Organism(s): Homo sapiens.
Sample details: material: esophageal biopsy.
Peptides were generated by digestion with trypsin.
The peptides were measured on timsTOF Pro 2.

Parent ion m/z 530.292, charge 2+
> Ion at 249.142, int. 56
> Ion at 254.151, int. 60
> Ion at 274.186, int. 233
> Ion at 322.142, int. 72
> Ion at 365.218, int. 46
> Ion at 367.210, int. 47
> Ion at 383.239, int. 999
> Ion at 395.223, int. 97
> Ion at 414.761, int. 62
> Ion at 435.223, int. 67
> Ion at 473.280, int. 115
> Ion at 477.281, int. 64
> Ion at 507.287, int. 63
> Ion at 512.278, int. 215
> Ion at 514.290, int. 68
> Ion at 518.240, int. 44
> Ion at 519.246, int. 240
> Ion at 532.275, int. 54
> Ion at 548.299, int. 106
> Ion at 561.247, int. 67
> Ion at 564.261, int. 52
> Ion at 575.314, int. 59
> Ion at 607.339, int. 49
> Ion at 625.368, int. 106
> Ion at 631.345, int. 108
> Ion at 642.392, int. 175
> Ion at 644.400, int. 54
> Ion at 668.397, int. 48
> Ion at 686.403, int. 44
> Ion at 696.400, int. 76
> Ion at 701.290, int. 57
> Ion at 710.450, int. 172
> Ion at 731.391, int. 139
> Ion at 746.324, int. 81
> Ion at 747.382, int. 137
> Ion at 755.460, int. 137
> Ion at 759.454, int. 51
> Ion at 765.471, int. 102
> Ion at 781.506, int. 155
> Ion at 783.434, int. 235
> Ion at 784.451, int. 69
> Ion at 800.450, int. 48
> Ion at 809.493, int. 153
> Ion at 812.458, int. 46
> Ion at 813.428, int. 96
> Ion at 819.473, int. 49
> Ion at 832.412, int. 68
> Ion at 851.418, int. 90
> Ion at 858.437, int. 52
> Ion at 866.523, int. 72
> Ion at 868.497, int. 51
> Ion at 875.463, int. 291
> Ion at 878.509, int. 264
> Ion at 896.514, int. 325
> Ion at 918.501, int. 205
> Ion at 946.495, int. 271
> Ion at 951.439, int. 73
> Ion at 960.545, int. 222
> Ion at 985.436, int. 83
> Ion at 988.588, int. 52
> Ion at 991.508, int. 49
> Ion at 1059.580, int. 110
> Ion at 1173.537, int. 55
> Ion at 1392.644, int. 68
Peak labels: 946.50 [y8], 783.43 [y7], 1059.58 [parent], 625.37 [y5], 435.22 [b4], 564.26 [b5]
First choice: IYTGEKLHV (confidence 90%)
Modified residues: none | Formula: C49H78N12O14 | Intensity explained: 11% | Bond coverage: 4 of 8 | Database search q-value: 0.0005 | From protein: Zinc finger protein 765 (ZNF765, Q7L2R6) | Neutral mass: 1058.569 Da | Residues the ladder does not order: T3-G4, K6-V9